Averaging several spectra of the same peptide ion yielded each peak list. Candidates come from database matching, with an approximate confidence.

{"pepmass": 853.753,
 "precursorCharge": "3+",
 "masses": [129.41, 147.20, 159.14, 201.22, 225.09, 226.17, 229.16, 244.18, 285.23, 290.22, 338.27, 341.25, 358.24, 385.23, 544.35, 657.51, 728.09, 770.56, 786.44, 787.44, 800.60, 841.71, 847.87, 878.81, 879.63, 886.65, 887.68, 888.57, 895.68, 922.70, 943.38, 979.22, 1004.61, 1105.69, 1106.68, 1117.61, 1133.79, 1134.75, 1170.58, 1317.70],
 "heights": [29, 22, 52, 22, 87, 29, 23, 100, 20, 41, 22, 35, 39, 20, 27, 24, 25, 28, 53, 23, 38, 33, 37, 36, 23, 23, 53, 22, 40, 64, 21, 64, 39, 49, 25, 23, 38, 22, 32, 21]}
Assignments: 147.20: y1, 244.18: y2, 358.24: y3, 544.35: y4, 657.51: y5, 770.56: y6, 841.71: y7, 1004.61: y8, 1105.69: y9, 887.68: y15 2+, 225.09: b2, 338.27: b3, 786.44: b6, 1170.58: b10, 1317.70: b11, 728.09: b12 2+, 895.68: b15 2+, 341.25: y3-NH3, 886.65: b15-H2O 2+, 847.87: precursor-H2O 3+, 159.14: imm. W, 787.44: b6 isotope, 1106.68: y9 isotope
Assignment: HSLWFDPTADFHTYAILWNPK
Reliability: secure, 99%
Also possible: none
PTMs: none
Elemental formula: C124H167N29O31
Theoretical neutral mass: 2558.2383 Da
Backbone bonds with an ion: 14 of 20

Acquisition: Sample: Zea mays. Fragmentation: HCD. Fragment tolerance: 0.5 m/z.